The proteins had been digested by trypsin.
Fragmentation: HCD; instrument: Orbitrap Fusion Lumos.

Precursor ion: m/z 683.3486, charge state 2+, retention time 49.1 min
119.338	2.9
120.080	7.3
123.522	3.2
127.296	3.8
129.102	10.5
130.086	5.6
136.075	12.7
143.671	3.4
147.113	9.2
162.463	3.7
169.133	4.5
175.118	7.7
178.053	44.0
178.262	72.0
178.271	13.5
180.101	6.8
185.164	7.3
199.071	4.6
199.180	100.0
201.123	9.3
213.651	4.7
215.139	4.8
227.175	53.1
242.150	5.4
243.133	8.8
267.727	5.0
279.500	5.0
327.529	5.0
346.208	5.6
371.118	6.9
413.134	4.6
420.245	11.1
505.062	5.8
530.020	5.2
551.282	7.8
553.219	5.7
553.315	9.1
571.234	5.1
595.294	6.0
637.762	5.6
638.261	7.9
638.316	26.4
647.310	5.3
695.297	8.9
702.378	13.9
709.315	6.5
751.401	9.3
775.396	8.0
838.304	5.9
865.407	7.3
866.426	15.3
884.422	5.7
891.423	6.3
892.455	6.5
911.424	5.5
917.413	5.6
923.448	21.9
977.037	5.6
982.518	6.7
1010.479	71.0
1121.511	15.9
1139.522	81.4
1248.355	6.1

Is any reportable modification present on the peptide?
None to report.

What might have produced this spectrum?
  LLESGDLSMSSVK 99%

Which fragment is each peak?
129.102 = y(1)-H2O, 130.086 = y(1)-NH3, 147.113 = y(1), 199.180 = a(2), 201.123 = LS internal, 215.139 = LE-CO internal, 227.175 = b(2), 243.133 = LE internal, 420.245 = y(4), 551.282 = y(5), 638.316 = y(6), 751.401 = y(7), 866.426 = y(8), 923.448 = y(9), 1010.479 = y(10), 1121.511 = y(11)-H2O, 1139.522 = y(11)

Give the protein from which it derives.
AP-3 complex subunit delta (AP3D1, A0A0A0MVH6, Papio anubis), residues 1121 to 1133.

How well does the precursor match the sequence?
The error is -2.3 ppm, given a calculated m/z of 683.3501.

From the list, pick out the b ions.
b2.